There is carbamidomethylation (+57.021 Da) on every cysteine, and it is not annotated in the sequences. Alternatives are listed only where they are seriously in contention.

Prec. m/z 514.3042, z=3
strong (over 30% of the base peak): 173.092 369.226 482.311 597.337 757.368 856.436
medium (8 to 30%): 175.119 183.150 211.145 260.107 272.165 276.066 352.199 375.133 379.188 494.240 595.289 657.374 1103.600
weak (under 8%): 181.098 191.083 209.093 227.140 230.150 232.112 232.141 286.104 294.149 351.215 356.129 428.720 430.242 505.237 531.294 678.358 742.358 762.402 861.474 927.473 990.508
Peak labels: 762.402 [y6], 861.474 [y7 +V], 990.508 [y8 +E], 1103.600 [y9 +L], 657.374 [y11^2 +PL], 211.145 [b2-NH3]
Match: VKPLLEVTKQEEK 0.90
Chemical formula: C69H121N17O22
Precursor mass error: +2.3 ppm
Explained intensity: 8%
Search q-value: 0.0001
Order taken from the database: V1-K2, P3-L4, T8-K13
Probably mixed in: TAVCDIPPR (2+), giving 173.092 [b2], 175.119 [y1], 369.226 [y3], 482.311 [y4], 597.337 [y5], 757.368 [y6], 856.436 [y7], 927.473 [y8]

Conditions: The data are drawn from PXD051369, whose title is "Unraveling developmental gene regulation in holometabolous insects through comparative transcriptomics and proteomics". The origin of the sample is Bombyx mori. Experimental condition: material: whole animal; time: pupa, day 3 post-pupation; stage: pupa. Digestion of the proteins employed trypsin. Instrument = Orbitrap Exploris 480; fragmentation = HCD.